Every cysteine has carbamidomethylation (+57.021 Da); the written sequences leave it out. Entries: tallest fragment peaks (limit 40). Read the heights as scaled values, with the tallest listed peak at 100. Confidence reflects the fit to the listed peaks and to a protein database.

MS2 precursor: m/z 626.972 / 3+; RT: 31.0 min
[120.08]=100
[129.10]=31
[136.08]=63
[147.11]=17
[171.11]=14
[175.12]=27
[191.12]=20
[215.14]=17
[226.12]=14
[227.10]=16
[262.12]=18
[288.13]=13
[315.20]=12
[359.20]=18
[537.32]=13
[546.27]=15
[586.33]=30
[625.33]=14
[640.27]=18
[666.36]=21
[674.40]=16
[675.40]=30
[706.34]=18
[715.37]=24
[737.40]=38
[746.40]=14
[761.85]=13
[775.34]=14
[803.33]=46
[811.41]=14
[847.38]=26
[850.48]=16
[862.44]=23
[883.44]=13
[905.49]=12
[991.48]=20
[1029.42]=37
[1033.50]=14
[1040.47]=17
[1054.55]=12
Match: [Gln->pyro-Glu]-QADREGYPEIAEAYKR
Estimated probability: 0.90
Molecular formula: C82H123N23O28; Matched intensity: 32%; Bond coverage: 7 of 15; Measured neutral mass: 1877.894 Da
Assignments:
[120.08]=100 ?
[129.10]=31 ?
[136.08]=63 imm Y
[147.11]=17 ?
[171.11]=14 ?
[175.12]=27 y1
[191.12]=20 ?
[215.14]=17 ?
[226.12]=14 ?
[227.10]=16 ?
[262.12]=18 ?
[288.13]=13 ?
[315.20]=12 ?
[359.20]=18 ?
[537.32]=13 y4
[546.27]=15 ?
[586.33]=30 ?
[625.33]=14 ?
[640.27]=18 b6
[666.36]=21 y5
[674.40]=16 ?
[675.40]=30 ?
[706.34]=18 ?
[715.37]=24 ?
[737.40]=38 y6
[746.40]=14 ?
[761.85]=13 ?
[775.34]=14 a7
[803.33]=46 b7
[811.41]=14 ?
[847.38]=26 ?
[850.48]=16 y7
[862.44]=23 ?
[883.44]=13 ?
[905.49]=12 ?
[991.48]=20 ?
[1029.42]=37 b9
[1033.50]=14 ?
[1040.47]=17 ?
[1054.55]=12 ?

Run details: The peptides come from proteins digested with trypsin. Precursors were fragmented using HCD; instrument: Q Exactive HF.